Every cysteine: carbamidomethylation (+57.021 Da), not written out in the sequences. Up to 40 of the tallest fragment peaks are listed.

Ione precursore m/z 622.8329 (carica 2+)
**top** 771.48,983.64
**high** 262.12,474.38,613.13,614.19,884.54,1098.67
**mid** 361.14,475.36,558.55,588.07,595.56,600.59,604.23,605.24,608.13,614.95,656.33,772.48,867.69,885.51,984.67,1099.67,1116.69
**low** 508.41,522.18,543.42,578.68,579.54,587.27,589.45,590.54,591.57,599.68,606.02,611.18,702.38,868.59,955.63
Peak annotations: 262.12 [y2], 361.14 [y3], 474.38 [y4], 589.45 [y5], 702.38 [y6], 522.18 [y9++], 579.54 [y10++], 543.42 [b5], 656.33 [b6], 771.48 [b7], 884.54 [b8], 983.64 [b9], 1098.67 [b10], 955.63 [y8-NH3 or a9], 614.19 [precursor-H2O++], 475.36 [y4 isotope], 772.48 [b7 isotope], 885.51 [b8 isotope], 984.67 [b9 isotope], 1099.67 [b10 isotope]
Possible identities: {"SNANRLDLVDK": "99%"}
Formula: C51H89N17O19
Theoretical neutral mass: 1243.6521 Da
Precursor mass error: -0.7 ppm
Protein: Uncharacterized protein YqeY (yqeY, P54464)
Protein positions: 69-79
Specificity: one end was not made by the enzyme
Order taken from the database: A3-R5

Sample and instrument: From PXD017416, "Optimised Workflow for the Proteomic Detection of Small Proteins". The sample was sourced from Bacillus subtilis subsp. subtilis str. 168. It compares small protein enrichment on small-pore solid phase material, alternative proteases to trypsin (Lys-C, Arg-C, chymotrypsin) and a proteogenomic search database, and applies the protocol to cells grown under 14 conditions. The sample: strain: 168 trp+; material: cells (intracellular proteins); extract: Lys-C digest; method: LTQ Orbitrap Elite, CID. Protein cleavage by trypsin. Fragmentation | CID. Fragment tolerance: 0.5 m/z.